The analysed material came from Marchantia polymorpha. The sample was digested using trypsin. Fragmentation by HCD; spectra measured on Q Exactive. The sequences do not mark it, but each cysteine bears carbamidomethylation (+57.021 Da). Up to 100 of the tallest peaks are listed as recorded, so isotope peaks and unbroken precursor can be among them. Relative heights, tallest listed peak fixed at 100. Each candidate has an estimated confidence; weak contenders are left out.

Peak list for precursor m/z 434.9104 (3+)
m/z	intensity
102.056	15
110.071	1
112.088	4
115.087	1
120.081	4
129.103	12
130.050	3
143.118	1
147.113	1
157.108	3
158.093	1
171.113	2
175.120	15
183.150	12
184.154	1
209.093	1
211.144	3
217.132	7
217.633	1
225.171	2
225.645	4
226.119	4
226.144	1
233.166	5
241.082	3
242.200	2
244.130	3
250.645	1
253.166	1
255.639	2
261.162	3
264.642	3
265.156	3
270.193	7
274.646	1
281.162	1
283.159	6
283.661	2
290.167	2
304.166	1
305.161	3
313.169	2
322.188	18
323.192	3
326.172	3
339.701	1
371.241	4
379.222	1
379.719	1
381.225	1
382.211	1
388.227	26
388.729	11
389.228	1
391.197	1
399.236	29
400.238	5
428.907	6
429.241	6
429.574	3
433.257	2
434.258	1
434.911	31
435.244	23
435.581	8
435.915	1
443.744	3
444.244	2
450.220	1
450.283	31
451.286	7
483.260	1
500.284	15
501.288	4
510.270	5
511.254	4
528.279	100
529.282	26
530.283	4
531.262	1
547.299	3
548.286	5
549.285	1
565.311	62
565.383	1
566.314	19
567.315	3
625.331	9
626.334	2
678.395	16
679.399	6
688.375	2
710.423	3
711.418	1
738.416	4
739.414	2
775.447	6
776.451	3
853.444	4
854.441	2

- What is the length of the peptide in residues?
  Residues: 10.

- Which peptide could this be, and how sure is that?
  RIEEPLDKFR
Assignment confidence: 0.99
Close rivals: none

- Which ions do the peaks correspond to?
  528.279 b4+; 565.311 y4+; 434.911 precursor+++; 450.283 y3+; 399.236 b3+; 529.282 b4+ 13C; 388.227 y6++; 435.244 precursor+++ 13C; 566.314 y4+ 13C; 322.188 y2+; 678.395 y5+; 500.284 a4+; 102.056 imm E; 175.120 y1+; 183.150 int. PL-CO; 388.729 y6++ 13C; 625.331 b5+; 435.581 precursor+++ 13C2; 270.193 b2+; 451.286 y3+ 13C; 217.132 y3-NH3++; 679.399 y5+ 13C; 283.159 y4++; 429.241 precursor-NH3+++; 428.907 precursor-H2O+++; 775.447 y6+; 400.238 b3+ 13C; 548.286 y4-NH3+; 510.270 b4-H2O+; 371.241 a3+; 853.444 b7+; 511.254 b4-NH3+; 112.088 imm R-NH3; 530.283 b4+ 13C2; 225.645 y3++; 120.081 imm F; 501.288 a4+ 13C; 738.416 b6+; 264.642 b4++; 710.423 a6+; 326.172 int. PLD; 776.451 y6+ 13C; 244.130 int. DK; 429.574 precursor-NH3+++ 13C; 443.744 y7-H2O++; 567.315 y4+ 13C2; 305.161 y2-NH3+; 211.144 int. PL; 157.108 y1-H2O+; 547.299 y4-H2O+; 323.192 y2+ 13C; 626.334 b5+ 13C; 854.441 b7+ 13C; 242.200 a2+; 313.169 b5++; 283.661 y4++ 13C; 444.244 y7-H2O++ 13C; 255.639 b4-H2O++; 433.257 y3-NH3+; 739.414 b6+ 13C; 435.915 precursor+++ 13C3; 382.211 b3-NH3+; 389.228 y6++ 13C2; 549.285 y4-NH3+ 13C; 379.222 y6-H2O++; 158.093 y1-NH3+; 391.197 int. DKF; 274.646 y4-NH3++; 217.633 y3-NH3++ 13C; 304.166 b5-H2O++; 339.701 y5++; 381.225 b3-H2O+; 253.166 b2-NH3+; 226.144 y3++ 13C; 184.154 int. PL-CO 13C; 434.258 y3-NH3+ 13C

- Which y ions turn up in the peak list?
  y1, y2, y3, y4, y5 and y6.